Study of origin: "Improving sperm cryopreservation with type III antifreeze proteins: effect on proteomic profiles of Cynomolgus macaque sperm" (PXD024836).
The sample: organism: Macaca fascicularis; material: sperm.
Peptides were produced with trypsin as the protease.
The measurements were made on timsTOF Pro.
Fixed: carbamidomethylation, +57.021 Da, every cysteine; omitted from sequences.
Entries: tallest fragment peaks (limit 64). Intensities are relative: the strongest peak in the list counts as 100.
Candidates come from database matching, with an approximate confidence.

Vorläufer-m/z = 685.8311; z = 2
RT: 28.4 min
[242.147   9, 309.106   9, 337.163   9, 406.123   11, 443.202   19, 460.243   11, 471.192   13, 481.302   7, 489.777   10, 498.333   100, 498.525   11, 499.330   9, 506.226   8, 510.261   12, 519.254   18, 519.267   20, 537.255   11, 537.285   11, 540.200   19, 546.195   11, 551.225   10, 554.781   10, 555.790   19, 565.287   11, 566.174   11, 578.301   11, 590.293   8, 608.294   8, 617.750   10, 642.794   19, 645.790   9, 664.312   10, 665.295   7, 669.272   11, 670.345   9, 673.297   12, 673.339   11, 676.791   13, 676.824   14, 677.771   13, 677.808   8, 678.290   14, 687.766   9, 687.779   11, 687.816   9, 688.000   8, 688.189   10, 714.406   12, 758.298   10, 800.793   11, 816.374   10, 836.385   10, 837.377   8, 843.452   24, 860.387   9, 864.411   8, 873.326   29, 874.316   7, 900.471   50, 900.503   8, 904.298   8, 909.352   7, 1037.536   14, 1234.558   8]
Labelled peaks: y4 = 498.333, y6 = 714.406, y7 = 843.452, y8 = 900.471, y9 = 1037.536, y9(2+) = 519.267, y10(2+) = 554.781, b4 = 471.192, b7 = 758.298, b8 = 873.326, y4-17 = 481.302, y9-18(2+) = 510.261, a4 = 443.202, precursor-18(2+) = 676.824
Top hit: DFAHGETDPLIR (0.99)
Formula: C60H91N17O20
Calculated monoisotopic mass: 1369.6626 Da
Precursor error: -10.9 ppm
Bond coverage: 7 of 11